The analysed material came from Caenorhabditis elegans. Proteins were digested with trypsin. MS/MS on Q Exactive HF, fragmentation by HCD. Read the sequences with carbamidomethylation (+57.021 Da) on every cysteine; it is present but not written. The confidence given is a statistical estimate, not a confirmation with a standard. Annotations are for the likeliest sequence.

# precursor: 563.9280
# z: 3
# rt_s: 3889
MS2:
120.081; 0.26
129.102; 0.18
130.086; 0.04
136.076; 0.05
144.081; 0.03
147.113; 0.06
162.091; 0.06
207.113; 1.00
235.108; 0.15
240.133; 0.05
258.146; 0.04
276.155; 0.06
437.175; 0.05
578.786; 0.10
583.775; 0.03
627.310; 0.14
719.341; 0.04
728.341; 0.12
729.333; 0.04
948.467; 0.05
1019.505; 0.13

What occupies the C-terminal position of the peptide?
Lysine [K].

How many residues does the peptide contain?
The peptide has 15 residues.

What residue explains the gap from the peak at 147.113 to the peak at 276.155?
A residue mass of 129.043, that of glutamate (E), matches the observed gap of 129.042.

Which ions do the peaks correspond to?
y1 +K (147.113) | y2 +E (276.155) | y8 (948.467) | y9 +A (1019.505) | y10 2+ +H (578.786) | y11 2+ +P (627.310) | y13 2+ +DS (728.341) | b2 +SF (235.108) | y1-H2O (129.102) | y1-NH3 (130.086) | y2-H2O (258.146) | y13-H2O 2+ (719.341) | a2 (207.113) | immonium F (120.081)

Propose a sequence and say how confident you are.
1. SFDSPHASEQSQIEK - 99%

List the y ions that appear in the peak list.
y1, y2, y8, y9, y10, y11 and y13.

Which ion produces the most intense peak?
Ion: a2. m/z: 207.113. Corresponds to the first 2 residues (SF), charge 1+, minus CO.